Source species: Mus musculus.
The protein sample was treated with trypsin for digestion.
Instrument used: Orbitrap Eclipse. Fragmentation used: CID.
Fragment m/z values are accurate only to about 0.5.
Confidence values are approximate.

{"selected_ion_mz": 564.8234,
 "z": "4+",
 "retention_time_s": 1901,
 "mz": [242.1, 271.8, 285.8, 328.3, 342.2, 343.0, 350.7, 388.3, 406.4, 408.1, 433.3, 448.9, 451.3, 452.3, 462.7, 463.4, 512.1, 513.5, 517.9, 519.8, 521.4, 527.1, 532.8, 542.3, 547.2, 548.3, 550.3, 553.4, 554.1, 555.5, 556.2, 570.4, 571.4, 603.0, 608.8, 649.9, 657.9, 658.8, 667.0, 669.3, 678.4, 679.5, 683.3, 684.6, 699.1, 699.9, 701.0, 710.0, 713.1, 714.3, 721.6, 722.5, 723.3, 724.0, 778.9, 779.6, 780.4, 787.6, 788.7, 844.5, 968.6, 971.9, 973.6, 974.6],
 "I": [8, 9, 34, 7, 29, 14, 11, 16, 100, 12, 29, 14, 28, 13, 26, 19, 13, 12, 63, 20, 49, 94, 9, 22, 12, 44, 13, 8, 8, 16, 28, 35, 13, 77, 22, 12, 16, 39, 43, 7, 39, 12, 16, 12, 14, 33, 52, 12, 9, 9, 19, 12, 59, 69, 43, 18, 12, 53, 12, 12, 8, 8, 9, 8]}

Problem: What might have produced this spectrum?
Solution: (tmtpro)-QHLQIQSSQSHLNK(tmtpro) 99%

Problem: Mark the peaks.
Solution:
b4++: 406.4
b11+++ or b6++: 527.1
y8++: 603.0
y10++: 723.3
y11++: 787.6
y9++: 667.0
y3+: 678.4
b2+ or b7++: 570.4
b2++: 285.8
b1+: 433.3
b3++: 342.2
y1+: 451.3
a2+: 542.3
b10++: 721.6
b3+: 683.3
y3+ M+1: 679.5
b2-NH3+: 553.4

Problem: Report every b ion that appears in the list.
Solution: b1, b2, b3, b4 and b10.

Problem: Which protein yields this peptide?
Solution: Glycine N-acyltransferase (Glyat, Q91XE0), residues 100 to 113.